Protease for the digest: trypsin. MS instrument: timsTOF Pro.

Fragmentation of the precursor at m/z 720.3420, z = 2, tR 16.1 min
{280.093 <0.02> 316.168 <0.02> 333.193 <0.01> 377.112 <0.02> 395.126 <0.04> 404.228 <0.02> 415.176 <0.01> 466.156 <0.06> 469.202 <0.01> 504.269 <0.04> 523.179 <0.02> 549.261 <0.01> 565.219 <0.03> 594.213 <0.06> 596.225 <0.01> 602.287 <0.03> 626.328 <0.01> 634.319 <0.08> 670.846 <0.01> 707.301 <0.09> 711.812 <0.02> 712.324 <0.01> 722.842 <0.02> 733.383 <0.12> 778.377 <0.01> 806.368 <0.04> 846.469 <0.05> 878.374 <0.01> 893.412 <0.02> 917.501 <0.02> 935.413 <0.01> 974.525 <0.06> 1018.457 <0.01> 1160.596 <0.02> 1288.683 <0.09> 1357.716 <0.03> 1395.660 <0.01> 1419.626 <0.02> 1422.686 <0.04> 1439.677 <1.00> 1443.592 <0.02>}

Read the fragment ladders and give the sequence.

The 2+ precursor ion, m/z 720.3420, has neutral mass 1438.669 Da.

The y series goes from the C-terminus, and its starting value is water plus a proton (19.018):
y2 333.193: +314.175 = a gap consistent with K + W
y3 404.228: +71.035 = A
y5 634.319: +230.091 = a gap consistent with E + T, or M + V
y6 733.383: +99.064 = V
y7 846.469: +113.086 = L/I
y8 917.501: +71.032 = A
y9 974.525: +57.024 = G
y(n) 1160.596: +186.071 = a gap consistent with W, or A + D, or E + G
y(n) 1288.683: +128.087 = K
Delta (MH+ - last y): 150.99 = C(+47.98)

b series from the N-terminal end, starting value H+ (1.007):
b(n) 280.093: +279.086 = a gap (residues unknown)
b(n) 395.126: +115.033 = D
b(n) 466.156: +71.030 = A
b(n) 523.179: +57.023 = G
b(n) 594.213: +71.034 = A
b(n) 707.301: +113.088 = L/I
b(n) 806.368: +99.067 = V
b(n) 935.413: +129.045 = E

b 935.413 plus y 404.228 differs from the neutral mass plus two protons by 101.04 = T

These steps get as far as C(+47.98)KDAGALVETA[gap 314.175], leaving the gaps open. I and L are not distinguished.

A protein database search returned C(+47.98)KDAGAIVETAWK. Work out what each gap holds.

WK accounts for the 314.175 gap (calc. 314.174).
Whole peptide: calculated 1438.676 Da, measured 1438.669.

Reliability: very likely, 90%
Matched peaks:
m/z 333.19: y(2) +WK
m/z 404.23: y(3) +A
m/z 634.32: y(5) +ET
m/z 733.38: y(6) +V
m/z 846.47: y(7) +I
m/z 917.50: y(8) +A
m/z 974.53: y(9) +G
m/z 1160.60: y(11) +DA
m/z 1288.68: y(12) +K
m/z 280.09: b(2) +C(+47.98)K
m/z 395.13: b(3) +D
m/z 466.16: b(4) +A
m/z 523.18: b(5) +G
m/z 594.21: b(6) +A
m/z 707.30: b(7) +I
m/z 806.37: b(8) +V
m/z 935.41: b(9) +E
m/z 316.17: y(2)-NH3
m/z 377.11: b(3)-H2O
m/z 1018.46: b(10)-H2O
m/z 778.38: a(8)
m/z 1439.68: precursor